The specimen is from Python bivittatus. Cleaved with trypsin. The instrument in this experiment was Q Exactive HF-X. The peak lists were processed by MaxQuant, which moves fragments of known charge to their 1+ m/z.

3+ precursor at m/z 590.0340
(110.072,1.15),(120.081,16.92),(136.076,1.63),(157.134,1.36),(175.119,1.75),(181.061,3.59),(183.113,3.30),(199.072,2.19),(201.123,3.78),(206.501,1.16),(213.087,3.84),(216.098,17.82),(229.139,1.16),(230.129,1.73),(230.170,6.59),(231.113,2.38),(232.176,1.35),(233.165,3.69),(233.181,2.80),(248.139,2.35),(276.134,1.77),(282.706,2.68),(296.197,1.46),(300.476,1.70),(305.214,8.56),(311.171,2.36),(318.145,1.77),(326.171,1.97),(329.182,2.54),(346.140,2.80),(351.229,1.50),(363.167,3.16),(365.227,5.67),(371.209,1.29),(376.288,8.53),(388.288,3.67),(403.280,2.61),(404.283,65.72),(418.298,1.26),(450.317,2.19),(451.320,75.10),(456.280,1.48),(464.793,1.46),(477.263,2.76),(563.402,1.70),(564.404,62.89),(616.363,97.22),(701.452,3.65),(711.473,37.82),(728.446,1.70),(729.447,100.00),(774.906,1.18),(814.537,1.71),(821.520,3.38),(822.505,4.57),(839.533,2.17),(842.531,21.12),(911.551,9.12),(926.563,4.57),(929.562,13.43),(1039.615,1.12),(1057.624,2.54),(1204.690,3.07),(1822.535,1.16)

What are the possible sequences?
(tmtpro)-VPDILSQFLK(tmtpro)
Estimated probability: 99%

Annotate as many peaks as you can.
120.081 = imm. F; 183.113 = internal LS-H2O; 201.123 = internal LS; 213.087 = internal PD; 216.098 = internal SQ; 248.139 = internal QF-CO; 276.134 = internal QF; 282.706 = y(2)(2+); 305.214 = intact tag; 311.171 = internal LSQ-H2O; 326.171 = internal PDI; 329.182 = internal LSQ; 363.167 = internal SQF; 376.288 = a(1); 404.283 = b(1); 451.320 = y(1); 564.404 = y(2); 616.363 = b(3); 701.452 = a(4); 711.473 = y(3); 729.447 = b(4); 814.537 = a(5); 821.520 = y(4)-H2O; 822.505 = y(4)-NH3; 839.533 = y(4); 842.531 = b(5); 911.551 = b(6)-H2O; 926.563 = y(5); 929.562 = b(6); 1039.615 = b(7)-H2O; 1057.624 = b(7); 1204.690 = b(8)

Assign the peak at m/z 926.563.
m/z 926.563 is y(5): the last 5 residues (SQFLK), charge 1+.

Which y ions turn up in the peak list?
y1, y2, y3, y4 and y5.

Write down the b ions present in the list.
b1, b3, b4, b5, b6, b7 and b8.